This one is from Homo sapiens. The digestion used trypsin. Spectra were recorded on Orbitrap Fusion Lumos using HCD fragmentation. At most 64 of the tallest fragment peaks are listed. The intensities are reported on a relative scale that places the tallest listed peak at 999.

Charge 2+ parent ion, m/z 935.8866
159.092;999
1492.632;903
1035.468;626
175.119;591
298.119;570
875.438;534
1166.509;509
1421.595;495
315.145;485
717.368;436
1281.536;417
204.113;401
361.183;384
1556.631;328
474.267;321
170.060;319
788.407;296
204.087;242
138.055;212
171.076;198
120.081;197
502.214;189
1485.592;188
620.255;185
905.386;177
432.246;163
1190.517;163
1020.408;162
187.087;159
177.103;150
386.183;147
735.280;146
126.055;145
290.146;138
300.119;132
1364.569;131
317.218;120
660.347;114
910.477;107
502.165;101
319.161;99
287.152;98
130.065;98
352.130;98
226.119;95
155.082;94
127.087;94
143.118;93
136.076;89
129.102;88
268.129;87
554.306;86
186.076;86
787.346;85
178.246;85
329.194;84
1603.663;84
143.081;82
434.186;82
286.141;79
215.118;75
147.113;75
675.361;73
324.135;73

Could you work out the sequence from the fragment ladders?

For the precursor at m/z 935.8866 in charge state 2+, the neutral mass is 1869.759 Da.

Stepping through the y ions from the C-terminus, beginning from water plus a proton (19.018):
y1 175.119: +156.101 = R
y2 290.146: +115.027 = D
y3 361.183: +71.037 = A
y4 474.267: +113.084 = L/I
y5 660.347: +186.080 = W
y6 717.368: +57.021 = G
y7 788.407: +71.039 = A
y8 875.438: +87.031 = S
y9 1035.468: +160.030 = C(+57.02)
y10 1166.509: +131.041 = M
y11 1281.536: +115.027 = D
y13 1485.592: +204.056 = a gap, perhaps G + M(+15.99)
y14 1556.631: +71.039 = A
Step from the final y ion to the whole peptide (MH+): 314.13 = a gap, perhaps Q + W

b ladder (N-terminus first), start = proton (1.007):
b2 315.145: +314.138 = a gap, perhaps Q + W
b3 386.183: +71.038 = A

Putting the steps together: [314.138 Da]A[204.056 Da]DMC(cam)SAGWLADR. This is not a full sequence. L = Leu or Ile.

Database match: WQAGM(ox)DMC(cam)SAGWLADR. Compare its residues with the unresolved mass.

WQ weighs 314.138, for the gap of 314.138.
GM(ox) weighs 204.057, for the gap of 204.056.
Peptide mass: 1869.760 Da (calculated).

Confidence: very high, 99%
Fragment ions:
159.092 imm(W)
175.119 y1
287.152 a2
290.146 y2
298.119 b2-NH3
315.145 b2
361.183 y3
386.183 b3
474.267 y4
660.347 y5
717.368 y6
788.407 y7
875.438 y8
1035.468 y9
1166.509 y10
1281.536 y11
1364.569 y12-CH4SO
1421.595 y13-CH4SO
1485.592 y13
1492.632 y14-CH4SO
1556.631 y14